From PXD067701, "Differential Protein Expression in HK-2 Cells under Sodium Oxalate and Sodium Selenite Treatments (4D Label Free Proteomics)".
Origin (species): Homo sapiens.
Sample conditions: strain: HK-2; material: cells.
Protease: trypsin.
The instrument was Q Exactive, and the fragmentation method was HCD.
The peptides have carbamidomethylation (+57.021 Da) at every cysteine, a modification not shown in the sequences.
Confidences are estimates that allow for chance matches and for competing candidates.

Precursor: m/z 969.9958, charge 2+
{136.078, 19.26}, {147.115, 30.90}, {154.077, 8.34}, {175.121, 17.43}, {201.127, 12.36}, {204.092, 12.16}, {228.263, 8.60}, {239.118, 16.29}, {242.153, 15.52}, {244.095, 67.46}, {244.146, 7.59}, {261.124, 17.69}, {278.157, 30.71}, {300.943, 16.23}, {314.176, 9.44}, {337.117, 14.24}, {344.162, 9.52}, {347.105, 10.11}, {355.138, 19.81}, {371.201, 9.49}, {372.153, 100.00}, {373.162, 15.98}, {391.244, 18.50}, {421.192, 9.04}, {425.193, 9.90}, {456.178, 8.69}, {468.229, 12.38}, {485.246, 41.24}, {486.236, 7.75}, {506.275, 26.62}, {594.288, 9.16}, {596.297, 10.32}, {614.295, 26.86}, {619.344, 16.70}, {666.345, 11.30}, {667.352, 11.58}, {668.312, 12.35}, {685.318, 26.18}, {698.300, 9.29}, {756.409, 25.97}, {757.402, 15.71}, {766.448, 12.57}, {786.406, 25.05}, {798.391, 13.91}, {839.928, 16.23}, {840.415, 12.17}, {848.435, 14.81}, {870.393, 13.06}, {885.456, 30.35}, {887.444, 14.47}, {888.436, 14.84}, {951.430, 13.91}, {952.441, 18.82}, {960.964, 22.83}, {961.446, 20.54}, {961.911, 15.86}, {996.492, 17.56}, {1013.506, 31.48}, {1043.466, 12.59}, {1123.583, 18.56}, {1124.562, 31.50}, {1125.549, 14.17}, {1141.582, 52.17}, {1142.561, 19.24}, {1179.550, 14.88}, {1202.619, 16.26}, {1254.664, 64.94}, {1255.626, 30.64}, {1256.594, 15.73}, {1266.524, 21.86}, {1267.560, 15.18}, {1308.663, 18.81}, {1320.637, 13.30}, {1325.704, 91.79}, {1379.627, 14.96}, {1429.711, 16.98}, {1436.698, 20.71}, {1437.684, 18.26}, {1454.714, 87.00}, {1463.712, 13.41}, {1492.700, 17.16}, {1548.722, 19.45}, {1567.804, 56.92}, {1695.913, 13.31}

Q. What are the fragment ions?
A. y1 (147.115), int. QL (242.153), b2 (244.095), y2-NH3 (261.124), y2 (278.157), a3 (344.162), b3 (372.153), y3 (391.244), b4 (485.246), y4 (506.275), y5 (619.344), b6 (685.318), y6 (756.409), b7 (798.391), y14-NH3++ (839.928), y14++ (848.435), y7 (885.456), b15-NH3++ (888.436), parent-H2O++ (960.964), y8-NH3 (996.492), y8 (1013.506), y9-H2O (1123.583), y9-NH3 (1124.562), y9 (1141.582), y10 (1254.664), y11-NH3 (1308.663), b11 (1320.637), y11 (1325.704), y12-H2O (1436.698), y12-NH3 (1437.684), y12 (1454.714), b13 (1548.722), y13 (1567.804), y14 (1695.913)

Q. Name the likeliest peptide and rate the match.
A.
1. DQQLEALQQEHLDLMK [0.99]

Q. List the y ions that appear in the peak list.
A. y1, y2, y3, y4, y5, y6, y7, y8, y9, y10, y11, y12, y13 and y14.